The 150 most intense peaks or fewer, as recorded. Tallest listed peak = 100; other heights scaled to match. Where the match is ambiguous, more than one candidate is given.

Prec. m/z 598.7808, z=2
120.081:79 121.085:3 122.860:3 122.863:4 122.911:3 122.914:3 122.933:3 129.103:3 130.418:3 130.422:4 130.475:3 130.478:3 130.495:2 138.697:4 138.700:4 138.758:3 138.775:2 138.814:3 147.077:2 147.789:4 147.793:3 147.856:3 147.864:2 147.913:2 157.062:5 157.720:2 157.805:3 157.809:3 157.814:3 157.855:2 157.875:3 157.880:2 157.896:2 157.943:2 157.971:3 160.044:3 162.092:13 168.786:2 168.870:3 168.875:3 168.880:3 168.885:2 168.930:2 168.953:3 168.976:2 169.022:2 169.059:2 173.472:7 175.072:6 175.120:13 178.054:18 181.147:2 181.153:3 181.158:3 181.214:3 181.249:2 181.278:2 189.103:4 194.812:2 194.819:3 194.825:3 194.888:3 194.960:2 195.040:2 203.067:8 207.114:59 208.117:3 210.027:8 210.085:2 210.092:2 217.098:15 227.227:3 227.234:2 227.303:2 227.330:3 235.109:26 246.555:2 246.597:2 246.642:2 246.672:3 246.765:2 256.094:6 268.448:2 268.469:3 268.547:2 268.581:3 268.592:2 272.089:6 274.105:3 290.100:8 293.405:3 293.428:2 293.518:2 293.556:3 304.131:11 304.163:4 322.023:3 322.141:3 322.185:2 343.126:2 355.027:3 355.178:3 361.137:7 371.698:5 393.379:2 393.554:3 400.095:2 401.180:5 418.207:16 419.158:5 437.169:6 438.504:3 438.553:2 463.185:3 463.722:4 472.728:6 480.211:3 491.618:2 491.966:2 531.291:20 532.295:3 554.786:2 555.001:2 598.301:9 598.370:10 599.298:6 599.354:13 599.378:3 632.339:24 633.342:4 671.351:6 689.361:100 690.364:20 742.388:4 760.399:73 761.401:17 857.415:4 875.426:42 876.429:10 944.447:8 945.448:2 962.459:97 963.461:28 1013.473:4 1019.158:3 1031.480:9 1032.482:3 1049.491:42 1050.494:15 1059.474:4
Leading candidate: FSSDAGTINER [0.99]
Modified residues: none
Formula: C49H77N15O20
Calculated mass: 1195.5469 Da
Intensity explained: 71%
Backbone bonds with an ion: 10 of 10
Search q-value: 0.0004
Organism: Kuenenia stuttgartiensis
Order not shown by the fragments: none
Explained peaks: y1 = 175.120 | y2 = 304.163 | y3 = 418.207 | y4 = 531.291 | y5 = 632.339 | y6 = 689.361 | y7 = 760.399 | y8 = 875.426 | y9 = 962.459 | y10 = 1049.491 | b2 = 235.109 | b3 = 322.141 | b4 = 437.169 | y3-NH3 = 401.180 | y6-H2O = 671.351 | y7-H2O = 742.388 | y7-H2O²⁺ = 371.698 | y8-H2O = 857.415 | y9-H2O = 944.447 | y9-H2O²⁺ = 472.728 | y10-H2O = 1031.480 | b2-H2O = 217.098 | b3-H2O = 304.131 | b4-H2O = 419.158 | a2 = 207.114 | int. SS-CO = 147.077 | int. SS-H2O = 157.062 | int. SS = 175.072 | int. SD = 203.067 | int. SDA-H2O = 256.094 | int. SSD-H2O = 272.089 | int. SDA = 274.105 | int. SSD = 290.100 | int. SSDA = 361.137 | imm(F) = 120.081 | imm(F) iso1 = 121.085 | a2 iso1 = 208.117 | y4 iso1 = 532.295 | y5 iso1 = 633.342 | y6 iso1 = 690.364 | y7 iso1 = 761.401 | y8 iso1 = 876.429 | y9-H2O iso1 = 945.448 | y9 iso1 = 963.461 | y10-H2O iso1 = 1032.482 | y10 iso1 = 1050.494

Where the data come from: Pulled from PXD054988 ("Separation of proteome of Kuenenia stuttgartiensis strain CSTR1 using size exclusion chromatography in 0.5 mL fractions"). Sample: Candidatus Kuenenia stuttgartensis. Recorded for this sample: run type: fraction series; strain: CSTR1; material: cell extract; extract: size exclusion fraction F4 (0.5 mL); fraction: F4. The enzyme used for digestion was trypsin. Instrument: Orbitrap Fusion; fragmentation: HCD.